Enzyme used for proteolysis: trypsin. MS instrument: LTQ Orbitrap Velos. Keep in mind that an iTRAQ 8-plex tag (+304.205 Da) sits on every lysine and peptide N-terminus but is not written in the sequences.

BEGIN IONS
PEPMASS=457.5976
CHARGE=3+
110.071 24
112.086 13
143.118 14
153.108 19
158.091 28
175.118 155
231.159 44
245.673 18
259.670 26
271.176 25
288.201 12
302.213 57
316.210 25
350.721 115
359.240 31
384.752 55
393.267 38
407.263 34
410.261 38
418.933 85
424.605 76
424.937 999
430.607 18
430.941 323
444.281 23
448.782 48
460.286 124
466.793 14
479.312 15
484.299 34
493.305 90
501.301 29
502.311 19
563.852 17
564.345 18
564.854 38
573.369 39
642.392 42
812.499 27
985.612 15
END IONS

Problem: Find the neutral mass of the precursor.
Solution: A neutral mass of 1369.771 Da follows from (m/z − 1.00728) × 3.

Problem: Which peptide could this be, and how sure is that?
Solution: RGLS[Phospho]ITALR
Estimated confidence: confident

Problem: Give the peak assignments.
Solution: 424.937: precursor-98^3, 175.118: y1, 460.286: y4, 350.721: b4-98^2, 493.305: b7-98^2, 231.159: b1^2, 642.392: y6-98, 573.369: y5, 407.263: b5-98^2, 359.240: y3, 501.301: b2-17, 158.091: y1-17, 812.499: y8-98, 259.670: b2^2, 271.176: y2-17, 316.210: b3^2, 985.612: b7-98, 112.086: imm. R-17, 288.201: y2

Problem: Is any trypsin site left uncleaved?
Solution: It contains 1, located after R1.

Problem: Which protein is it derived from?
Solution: glutamate--tRNA ligase (GluRS_1, B7FQ83), residues 278 to 286.

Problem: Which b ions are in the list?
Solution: b1, b2 and b3.